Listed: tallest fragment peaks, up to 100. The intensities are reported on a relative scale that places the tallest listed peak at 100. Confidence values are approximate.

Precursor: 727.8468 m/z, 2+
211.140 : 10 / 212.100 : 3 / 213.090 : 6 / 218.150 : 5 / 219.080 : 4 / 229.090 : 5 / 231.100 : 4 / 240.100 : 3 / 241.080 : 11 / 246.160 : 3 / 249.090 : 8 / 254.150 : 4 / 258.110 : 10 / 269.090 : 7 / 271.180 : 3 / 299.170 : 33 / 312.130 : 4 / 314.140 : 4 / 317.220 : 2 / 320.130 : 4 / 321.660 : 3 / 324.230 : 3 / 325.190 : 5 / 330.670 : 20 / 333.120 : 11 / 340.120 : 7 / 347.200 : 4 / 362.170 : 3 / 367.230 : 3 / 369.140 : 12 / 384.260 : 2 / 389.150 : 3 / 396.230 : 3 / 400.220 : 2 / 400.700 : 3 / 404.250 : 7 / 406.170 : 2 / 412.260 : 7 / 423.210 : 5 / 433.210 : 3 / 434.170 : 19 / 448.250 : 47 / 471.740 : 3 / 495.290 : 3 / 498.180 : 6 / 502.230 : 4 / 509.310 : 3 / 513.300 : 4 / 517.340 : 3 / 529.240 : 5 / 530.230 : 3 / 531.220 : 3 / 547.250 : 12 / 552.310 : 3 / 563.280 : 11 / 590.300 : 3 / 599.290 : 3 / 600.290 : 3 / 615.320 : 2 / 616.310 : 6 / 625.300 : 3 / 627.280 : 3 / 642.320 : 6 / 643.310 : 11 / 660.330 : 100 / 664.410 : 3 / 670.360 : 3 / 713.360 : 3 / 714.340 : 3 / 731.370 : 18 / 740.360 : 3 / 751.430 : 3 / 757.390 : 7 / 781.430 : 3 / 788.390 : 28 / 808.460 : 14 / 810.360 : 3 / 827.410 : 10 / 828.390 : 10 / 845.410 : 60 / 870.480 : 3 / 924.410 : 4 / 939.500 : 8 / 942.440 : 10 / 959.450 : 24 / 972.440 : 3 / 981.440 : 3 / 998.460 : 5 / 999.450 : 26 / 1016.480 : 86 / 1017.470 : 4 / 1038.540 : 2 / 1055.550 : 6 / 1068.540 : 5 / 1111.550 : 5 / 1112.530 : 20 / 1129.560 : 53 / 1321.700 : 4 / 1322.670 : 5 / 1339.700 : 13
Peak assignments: y2+ +AK at 218.150 | y3+ +V at 317.220 | y4+ +S at 404.250 | y5+ +L at 517.340 | y6+ +F at 664.410 | y7+ +S at 751.430 | y8+ +G at 808.460 | y9+ +M at 939.500 | y10+ +E at 1068.540 | y11-NH3++ at 590.300 | b2-H2O+ at 241.080 | b3-H2O+ at 369.140 | b4-H2O+ at 498.180 | a2+ at 231.100
First choice: EEQEMGSFLSVAK
Estimated probability: 90%
Chemical formula: C62H99N15O23S | Calculated monoisotopic mass: 1453.6759 Da | Error: +2.2 ppm | Explained intensity: 9% | Protein match: Cytosol aminopeptidase (Lap3, Q68FS4) | Position in protein: 241-253 | Organism: Rattus norvegicus | Observed mass: 1453.679 Da | Stretches of unproven order: E1-Q3, A12-K13

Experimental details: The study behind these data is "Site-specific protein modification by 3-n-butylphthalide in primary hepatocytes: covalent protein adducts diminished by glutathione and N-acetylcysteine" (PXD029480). Sample from Rattus norvegicus. The proteins were cleaved with trypsin. Measurements were performed with Q Exactive HF-X as the instrument.